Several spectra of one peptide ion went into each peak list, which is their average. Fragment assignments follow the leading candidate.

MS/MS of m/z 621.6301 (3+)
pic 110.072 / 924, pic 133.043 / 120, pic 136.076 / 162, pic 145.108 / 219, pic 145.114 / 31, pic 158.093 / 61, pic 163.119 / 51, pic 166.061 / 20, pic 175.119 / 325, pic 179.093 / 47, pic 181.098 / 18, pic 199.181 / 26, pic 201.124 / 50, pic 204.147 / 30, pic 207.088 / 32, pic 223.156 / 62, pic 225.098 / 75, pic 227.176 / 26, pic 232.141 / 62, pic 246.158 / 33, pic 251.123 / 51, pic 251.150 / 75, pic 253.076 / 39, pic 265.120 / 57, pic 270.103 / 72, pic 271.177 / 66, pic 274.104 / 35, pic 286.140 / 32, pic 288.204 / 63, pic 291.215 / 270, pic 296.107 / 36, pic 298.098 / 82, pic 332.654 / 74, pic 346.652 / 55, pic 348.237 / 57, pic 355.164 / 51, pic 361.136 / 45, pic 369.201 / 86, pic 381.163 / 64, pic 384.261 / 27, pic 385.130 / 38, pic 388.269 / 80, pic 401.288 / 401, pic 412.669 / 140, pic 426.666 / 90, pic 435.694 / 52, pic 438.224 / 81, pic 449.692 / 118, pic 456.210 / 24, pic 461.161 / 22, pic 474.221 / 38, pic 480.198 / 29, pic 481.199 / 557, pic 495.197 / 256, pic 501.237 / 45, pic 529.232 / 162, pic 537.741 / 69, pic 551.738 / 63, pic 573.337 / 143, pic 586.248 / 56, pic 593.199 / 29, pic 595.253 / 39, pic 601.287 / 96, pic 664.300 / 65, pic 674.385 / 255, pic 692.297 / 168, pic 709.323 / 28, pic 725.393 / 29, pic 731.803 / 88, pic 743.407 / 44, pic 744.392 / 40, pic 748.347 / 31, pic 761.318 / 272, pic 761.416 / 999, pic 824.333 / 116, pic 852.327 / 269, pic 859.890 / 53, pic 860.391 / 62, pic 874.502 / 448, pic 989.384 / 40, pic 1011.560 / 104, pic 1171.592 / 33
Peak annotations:
110.07 → imm H
133.04 → imm C(cam)
136.08 → imm Y
145.11 → whole tag
158.09 → y1-NH3
175.12 → y1
199.18 → int LL-CO
201.12 → int LS
204.15 → a1
223.16 → int HL-CO
227.18 → int LL
232.14 → b1
251.15 → int HL
265.12 → b3++
270.10 → int HC[Carbamidomethyl]-CO
271.18 → y2-NH3
274.10 → int TGD
286.14 → int GDL
288.20 → y2
298.10 → int HC[Carbamidomethyl]
346.65 → b4++
361.14 → int STGD
369.20 → b2
384.26 → y3-NH3
401.29 → y3
426.67 → b5++
461.16 → int HC[Carbamidomethyl]Y
495.20 → b6++
501.24 → a3
529.23 → b3
551.74 → b7++
573.34 → y5
586.25 → b8-H2O++
595.25 → b8++
664.30 → a4
674.39 → y6
692.30 → b4
731.80 → b11++
743.41 → y7-H2O
744.39 → y7-NH3
761.42 → y7
824.33 → a5
852.33 → b5
874.50 → y8
989.38 → b6
1011.56 → y9
1171.59 → y10
Candidates, best first:
- [iTRAQ4plex]-SHC[Carbamidomethyl]YC[Carbamidomethyl]HLSTGDLLR (near certain)
Modifications: an iTRAQ 4-plex tag on the N-terminus, carbamidomethylation on C3 and carbamidomethylation on C5
Formula: C75[13C]3H123N24[15N]O24S2
Intensity explained: 71%
Bonds covered: 12 of 13
Stretches of unproven order: G10-D11

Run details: Taxonomy: Plasmodium falciparum. Fragmentation by HCD.